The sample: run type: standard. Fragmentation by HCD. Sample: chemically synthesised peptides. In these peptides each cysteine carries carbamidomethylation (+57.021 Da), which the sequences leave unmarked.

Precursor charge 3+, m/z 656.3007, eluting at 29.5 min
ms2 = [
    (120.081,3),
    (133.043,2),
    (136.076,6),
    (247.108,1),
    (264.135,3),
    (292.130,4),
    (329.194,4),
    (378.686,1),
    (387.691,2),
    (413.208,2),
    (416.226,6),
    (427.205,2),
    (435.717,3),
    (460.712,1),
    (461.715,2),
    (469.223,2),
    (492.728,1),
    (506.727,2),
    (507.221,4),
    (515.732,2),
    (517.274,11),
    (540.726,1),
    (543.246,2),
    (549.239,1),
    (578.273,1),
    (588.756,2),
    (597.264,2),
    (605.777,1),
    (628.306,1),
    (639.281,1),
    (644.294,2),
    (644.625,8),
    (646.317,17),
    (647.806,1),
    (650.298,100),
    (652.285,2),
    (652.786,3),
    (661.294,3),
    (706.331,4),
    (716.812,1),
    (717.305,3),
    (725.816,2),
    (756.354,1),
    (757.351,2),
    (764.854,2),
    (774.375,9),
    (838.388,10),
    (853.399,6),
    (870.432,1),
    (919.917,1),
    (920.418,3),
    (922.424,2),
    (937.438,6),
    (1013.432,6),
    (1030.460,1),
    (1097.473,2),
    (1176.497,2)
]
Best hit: QYFRQFCYQETSGPR (confidence 0.99)
Formula: C87H123N25O26S
Share of listed intensity explained: 91%
Neutral mass: 1965.880 Da
Residues whose order the peaks leave open: R4-F6, G13-R15
Interpreted peaks: imm. F at 120.08, imm. C(cam) at 133.04, imm. Y at 136.08, a2 at 264.14, b2 at 292.13, y3 at 329.19, y7-H2O++ at 378.69, y7++ at 387.69, y4 at 416.23, b6-NH3++ at 427.21, b6++ at 435.72, y8-NH3++ at 460.71, y8++ at 469.22, b7-H2O++ at 506.73, b7-NH3++ at 507.22, b7++ at 515.73, y5 at 517.27, y9-NH3++ at 540.73, y9++ at 549.24, b4-NH3 at 578.27, b8-NH3++ at 588.76, b8++ at 597.26, y6-H2O at 628.31, y6 at 646.32, p-H2O+++ at 650.30, b9-H2O++ at 652.29, b9-NH3++ at 652.79, b9++ at 661.29, b5-NH3 at 706.33, b10-H2O++ at 716.81, b10-NH3++ at 717.31, b10++ at 725.82, y7-NH3 at 757.35, y12++ at 764.85, y7 at 774.38, y13++ at 838.39, b6-NH3 at 853.40, b6 at 870.43, y14++ at 919.92, y8-NH3 at 920.42, y8 at 937.44, b7-NH3 at 1013.43, b7 at 1030.46, y9 at 1097.47, b8-NH3 at 1176.50